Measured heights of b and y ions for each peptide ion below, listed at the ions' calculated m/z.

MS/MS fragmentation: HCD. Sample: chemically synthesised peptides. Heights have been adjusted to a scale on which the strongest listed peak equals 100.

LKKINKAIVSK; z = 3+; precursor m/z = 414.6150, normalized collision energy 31
1000.651 = 6 = y(9) | 909.624 = 2 = b(8) | 872.556 = 16 = y(8) | 796.540 = 9 = b(7) | 759.472 = 15 = y(7) | 725.503 = 3 = b(6)
645.429 = 9 = y(6) | 597.408 = 5 = b(5) | 564.877 = 78 = y(10)++ | 548.366 = 5 = b(10)++ | 517.334 = 45 = y(5) | 504.850 = 9 = b(9)++
500.829 = 100 = y(9)++ | 483.365 = 3 = b(4) | 455.316 = 10 = b(8)++ | 446.297 = 40 = y(4) | 436.782 = 11 = y(8)++ | 398.774 = 23 = b(7)++
380.240 = 8 = y(7)++ | 370.281 = 8 = b(3) | 363.255 = 21 = b(6)++ | 333.213 = 40 = y(3) | 323.218 = 4 = y(6)++ | 299.208 = 2 = b(5)++
242.186 = 20 = b(2) | 234.145 = 78 = y(2) | 223.652 = 2 = y(4)++ | 147.113 = 47 = y(1)

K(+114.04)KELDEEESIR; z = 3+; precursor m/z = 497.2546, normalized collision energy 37
1247.611 = 5 = y(10) | 1119.516 = 19 = y(9) | 990.474 = 11 = y(8) | 877.390 = 22 = y(7) | 857.436 = 5 = b(6) | 762.363 = 36 = y(6)
728.394 = 13 = b(5) | 633.320 = 66 = y(5) | 624.309 = 6 = y(10)++ | 613.367 = 5 = b(4) | 504.278 = 100 = y(4) | 500.283 = 9 = b(3)
375.235 = 75 = y(3) | 371.240 = 8 = b(2) | 288.203 = 17 = y(2) | 188.121 = 2 = y(3)++ | 175.119 = 50 = y(1)

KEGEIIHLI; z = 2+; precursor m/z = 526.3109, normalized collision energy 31
923.520 = 18 = y(8) | 807.436 = 53 = b(7) | 794.477 = 21 = y(7) | 670.377 = 68 = b(6) | 557.293 = 12 = b(5) | 495.329 = 5 = y(4)
460.764 = 15 = b(8)++ | 444.209 = 3 = b(4) | 404.222 = 100 = b(7)++ | 382.245 = 33 = y(3) | 258.145 = 4 = b(2) | 245.186 = 19 = y(2)
132.102 = 8 = y(1)

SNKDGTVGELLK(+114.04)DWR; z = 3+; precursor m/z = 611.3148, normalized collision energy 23
1130.595 = 6 = y(8) | 1114.574 = 7 = b(11) | 1073.574 = 3 = y(7) | 1001.490 = 26 = b(10) | 944.531 = 18 = y(6) | 888.406 = 35 = b(9)
831.447 = 52 = y(5) | 829.413 = 14 = b(14)++ | 815.931 = 24 = y(13)++ | 759.363 = 7 = b(8) | 751.884 = 20 = y(12)++ | 736.373 = 100 = b(13)++
718.363 = 83 = y(4) | 702.342 = 15 = b(7) | 694.370 = 6 = y(11)++ | 678.859 = 29 = b(12)++ | 665.859 = 2 = y(10)++ | 615.336 = 6 = y(9)++
603.273 = 11 = b(6) | 565.801 = 24 = y(8)++ | 557.791 = 13 = b(11)++ | 537.291 = 4 = y(7)++ | 502.226 = 2 = b(5) | 501.249 = 31 = b(10)++
476.225 = 42 = y(3) | 472.769 = 30 = y(6)++ | 445.204 = 14 = b(4) | 444.707 = 18 = b(9)++ | 416.227 = 29 = y(5)++ | 380.185 = 1 = b(8)++
361.198 = 89 = y(2) | 359.685 = 15 = y(4)++ | 351.674 = 1 = b(7)++ | 330.177 = 4 = b(3) | 202.082 = 8 = b(2) | 175.119 = 14 = y(1)

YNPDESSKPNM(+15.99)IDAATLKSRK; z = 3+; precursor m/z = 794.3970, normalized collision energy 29
1460.789 = 5 = y(13) | 1109.560 = 5 = y(20)++ | 1102.658 = 4 = y(10) | 1052.539 = 100 = y(19)++ | 1004.012 = 12 = y(18)++ | 989.574 = 12 = y(9)
946.499 = 16 = y(17)++ | 881.978 = 14 = y(16)++ | 874.547 = 9 = y(8) | 838.462 = 12 = y(15)++ | 803.510 = 7 = y(7) | 732.473 = 9 = y(6)
730.898 = 23 = y(13)++ | 518.341 = 9 = y(4) | 437.777 = 9 = y(8)++ | 390.246 = 7 = y(3) | 366.740 = 4 = y(6)++ | 278.114 = 38 = b(2)
147.113 = 4 = y(1)

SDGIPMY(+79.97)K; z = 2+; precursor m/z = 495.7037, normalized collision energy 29
788.341 = 6 = y(6) | 731.320 = 1 = y(5) | 618.236 = 100 = y(4) | 521.183 = 5 = y(3) | 390.142 = 13 = y(2) | 373.172 = 3 = b(4)
309.621 = 5 = y(4)++ | 260.088 = 35 = b(3) | 203.066 = 9 = b(2) | 147.113 = 4 = y(1)

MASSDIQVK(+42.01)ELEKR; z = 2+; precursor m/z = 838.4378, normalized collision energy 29
1473.791 = 13 = y(12) | 1386.759 = 7 = y(11) | 1299.727 = 18 = y(10) | 1184.700 = 27 = y(9) | 1071.616 = 100 = y(8) | 943.557 = 64 = y(7)
844.489 = 85 = y(6) | 832.387 = 12 = b(8) | 772.918 = 29 = y(13)++ | 737.399 = 70 = y(12)++ | 733.319 = 6 = b(7) | 693.883 = 29 = y(11)++
674.383 = 32 = y(5) | 650.367 = 6 = y(10)++ | 605.260 = 12 = b(6) | 592.854 = 22 = y(9)++ | 545.341 = 20 = y(4) | 536.311 = 3 = y(8)++
492.176 = 42 = b(5) | 432.257 = 25 = y(3) | 303.214 = 41 = y(2) | 290.117 = 12 = b(3) | 203.085 = 31 = b(2) | 175.119 = 30 = y(1)

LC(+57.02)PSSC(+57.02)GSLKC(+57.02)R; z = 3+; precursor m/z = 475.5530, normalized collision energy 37
1054.477 = 93 = y(9) | 967.445 = 68 = y(8) | 880.413 = 57 = y(7) | 720.382 = 100 = y(6) | 663.361 = 29 = y(5) | 656.284 = 2 = y(11)++
576.268 = 63 = y(10)++ | 527.742 = 57 = y(9)++ | 484.226 = 37 = y(8)++ | 463.245 = 34 = y(3) | 440.710 = 36 = y(7)++ | 360.695 = 9 = y(6)++
335.150 = 26 = y(2) | 332.184 = 2 = y(5)++ | 274.122 = 35 = b(2) | 175.119 = 44 = y(1)

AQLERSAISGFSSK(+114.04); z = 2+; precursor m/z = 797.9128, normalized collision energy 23
1395.723 = 10 = y(12) | 1334.670 = 36 = b(13) | 1282.639 = 7 = y(11) | 1247.638 = 51 = b(12) | 1160.606 = 69 = b(11) | 1153.596 = 5 = y(10)
1013.537 = 15 = b(10) | 997.495 = 6 = y(9) | 956.516 = 31 = b(9) | 869.484 = 100 = b(8) | 839.426 = 13 = y(7) | 762.394 = 4 = y(13)++
756.400 = 21 = b(7) | 726.342 = 91 = y(6) | 698.365 = 13 = y(12)++ | 685.363 = 5 = b(6) | 639.310 = 24 = y(5) | 598.331 = 6 = b(5)
582.288 = 7 = y(4) | 435.220 = 61 = y(3) | 348.188 = 57 = y(2) | 313.187 = 5 = b(3) | 261.156 = 52 = y(1) | 200.103 = 9 = b(2)